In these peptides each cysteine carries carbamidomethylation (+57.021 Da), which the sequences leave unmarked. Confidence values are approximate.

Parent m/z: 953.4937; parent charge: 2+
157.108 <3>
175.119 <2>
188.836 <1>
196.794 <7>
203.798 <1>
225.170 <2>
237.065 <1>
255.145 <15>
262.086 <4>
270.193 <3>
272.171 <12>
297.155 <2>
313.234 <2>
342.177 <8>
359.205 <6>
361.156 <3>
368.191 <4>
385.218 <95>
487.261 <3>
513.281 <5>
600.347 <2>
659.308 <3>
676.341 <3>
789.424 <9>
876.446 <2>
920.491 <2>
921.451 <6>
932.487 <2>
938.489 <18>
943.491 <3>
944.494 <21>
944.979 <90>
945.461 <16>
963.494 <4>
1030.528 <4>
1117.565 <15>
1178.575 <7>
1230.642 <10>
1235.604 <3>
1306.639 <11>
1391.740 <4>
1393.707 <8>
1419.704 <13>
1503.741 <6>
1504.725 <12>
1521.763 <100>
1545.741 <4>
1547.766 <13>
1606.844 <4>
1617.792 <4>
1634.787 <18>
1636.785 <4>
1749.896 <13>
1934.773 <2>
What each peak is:
175.119: y1
272.171: y2
359.205: y3
487.261: y4
600.347: y5
943.491: y8
1030.528: y9
1117.565: y10
1230.642: y11
1393.707: y12
1521.763: y13
1636.785: y14
1749.896: y15
270.193: b2
385.218: b3
513.281: b4
676.341: b5
789.424: b6
876.446: b7
963.494: b8
1178.575: b10
1306.639: b11
1419.704: b12
1547.766: b13
1634.787: b14
157.108: y1-H2O
255.145: y2-NH3
342.177: y3-NH3
1503.741: y13-H2O
1504.725: y13-NH3
368.191: b3-NH3
659.308: b5-NH3
1617.792: b14-NH3
944.494: parent-H2O++
944.979: parent-NH3++
Putative peptide: RIDQYLSSSQQIQSPR (confidence 99%)
Modifications: none; Elemental formula: C80H132N26O28; From protein: PX domain-containing protein (SMACR_00076, A0A8S8ZIT5); Protein positions: 441-456; Organism: Sordaria macrospora; Neutral mass: 1904.973 Da; Order taken from the database: S9-Q10

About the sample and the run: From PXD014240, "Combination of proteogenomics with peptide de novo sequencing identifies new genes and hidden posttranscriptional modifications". The sample analysed here came from Sordaria macrospora. Sample conditions: strain: R19027 (wild type); genotype: wild type; genome: PRJNA391581; material: mycelium; time: 7 days; medium: BMM liquid medium; method: trypsin digestion, pH 8. Proteolysis was carried out with trypsin.